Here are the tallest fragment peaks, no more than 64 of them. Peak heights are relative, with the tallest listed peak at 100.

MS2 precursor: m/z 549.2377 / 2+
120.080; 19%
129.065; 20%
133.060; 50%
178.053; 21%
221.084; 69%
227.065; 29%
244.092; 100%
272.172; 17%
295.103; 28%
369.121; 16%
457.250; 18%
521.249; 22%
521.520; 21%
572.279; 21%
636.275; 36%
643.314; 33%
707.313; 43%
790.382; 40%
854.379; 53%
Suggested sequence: DQFADAM(ox)QR
P(correct): 99%
Chemical formula: C44H68N14O17S | Error: +0.1 ppm | Share of listed intensity explained: 63% | Bonds covered: 4 of 8 | Stretches of unproven order: D1-Q2, A6-R9
Annotated peaks: b2+ at 244.092, y7+ at 854.379, y6+ at 707.313, y7-CH4SO+ at 790.382, y5+ at 636.275, y6-CH4SO+ at 643.314, b2-NH3+ at 227.065, y4+ at 521.249, y5-CH4SO+ at 572.279, immonium F at 120.080, y4-CH4SO+ at 457.250

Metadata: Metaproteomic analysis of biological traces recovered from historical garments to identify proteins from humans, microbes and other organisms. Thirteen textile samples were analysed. Experimental condition: material: biological traces on historical clothing; extract: SDS-PAGE single band, trypsin digest. The peptides result from digestion with trypsin. Instrument of acquisition: Orbitrap Astral.